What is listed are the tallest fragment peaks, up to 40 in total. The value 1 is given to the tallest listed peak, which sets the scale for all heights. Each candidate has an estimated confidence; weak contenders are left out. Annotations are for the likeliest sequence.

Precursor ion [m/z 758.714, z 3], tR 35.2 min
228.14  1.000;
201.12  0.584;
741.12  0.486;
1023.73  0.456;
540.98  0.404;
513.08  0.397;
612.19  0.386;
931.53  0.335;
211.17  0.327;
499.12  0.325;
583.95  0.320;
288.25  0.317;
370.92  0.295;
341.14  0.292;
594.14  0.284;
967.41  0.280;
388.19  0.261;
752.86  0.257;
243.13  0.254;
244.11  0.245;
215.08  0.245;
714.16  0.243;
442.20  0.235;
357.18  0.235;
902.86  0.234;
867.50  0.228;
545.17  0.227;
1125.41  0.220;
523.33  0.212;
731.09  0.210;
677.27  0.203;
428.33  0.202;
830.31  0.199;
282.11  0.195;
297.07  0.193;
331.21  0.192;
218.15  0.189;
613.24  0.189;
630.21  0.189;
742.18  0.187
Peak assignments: 288.25 (y2); 830.31 (y6); 931.53 (y7); 1125.41 (y9); 741.12 (y13++); 867.50 (y15++); 902.86 (y16++); 967.41 (y17++); 1023.73 (y18++); 228.14 (b2); 341.14 (b3); 211.17 (b2-NH3); 523.33 (b5-H2O); 442.20 (a4); 752.86 (p-H2O+++)
Best hit: LNLEAN(deam)HATLAGHTFEHELR (fairly high)
PTMs: deamidation on N6; Molecular formula: C99H152N30O32; Explained intensity: 43%; Backbone bonds with an ion: 9 of 19; Taxon: Bacillus subtilis

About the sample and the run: Species sampled: Bacillus subtilis subsp. subtilis NCIB 3610 = ATCC 6051 = DSM 10. Sample details: strain: NCIB 3610; material: pellicle biofilm cells; time: 32 h. enzyme=trypsin. Tandem mass spectra were obtained by HCD. MS2 resolution: low (0.5 m/z tolerance).